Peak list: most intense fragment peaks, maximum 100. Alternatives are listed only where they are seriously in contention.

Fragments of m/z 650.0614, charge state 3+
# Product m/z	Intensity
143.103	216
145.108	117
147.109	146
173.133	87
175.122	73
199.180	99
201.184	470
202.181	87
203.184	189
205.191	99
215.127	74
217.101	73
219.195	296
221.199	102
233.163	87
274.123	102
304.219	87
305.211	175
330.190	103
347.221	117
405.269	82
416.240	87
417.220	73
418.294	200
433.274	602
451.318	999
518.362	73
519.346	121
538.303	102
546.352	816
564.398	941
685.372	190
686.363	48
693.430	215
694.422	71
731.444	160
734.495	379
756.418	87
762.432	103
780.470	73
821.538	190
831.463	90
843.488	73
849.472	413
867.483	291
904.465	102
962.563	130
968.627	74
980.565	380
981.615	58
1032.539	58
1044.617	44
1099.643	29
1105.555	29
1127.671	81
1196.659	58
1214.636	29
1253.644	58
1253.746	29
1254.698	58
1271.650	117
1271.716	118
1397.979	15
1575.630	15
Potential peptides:
1. [iTRAQ8plex]-QLFSSLFSGILK[iTRAQ8plex] (prob. 99%)
Error: -1.6 ppm
Intensity explained: 57%
Bond coverage: 11 of 11
Taxon: Homo sapiens
Order not shown by the fragments: none
Interpreted peaks: y1 at 451.318, y2 at 564.398, y4 at 734.495, y5 at 821.538, y6 at 968.627, b1 at 433.274, b2 at 546.352, b3 at 693.430, b4 at 780.470, b5 at 867.483, b6 at 980.565, b9 at 1271.716, b4-H2O at 762.432, b5-H2O at 849.472, b6-H2O at 962.563, b8-H2O at 1196.659, a1 at 405.269, a2 at 518.362, tag ion at 305.211

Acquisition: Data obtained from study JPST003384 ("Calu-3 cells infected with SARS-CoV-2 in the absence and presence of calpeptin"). Sample origin: Homo sapiens. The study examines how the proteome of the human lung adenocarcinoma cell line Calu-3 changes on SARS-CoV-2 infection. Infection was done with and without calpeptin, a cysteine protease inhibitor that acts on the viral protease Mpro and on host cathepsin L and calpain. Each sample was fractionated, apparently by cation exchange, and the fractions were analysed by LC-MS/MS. Cleaved with trypsin. Spectra were acquired on TripleTOF 5600.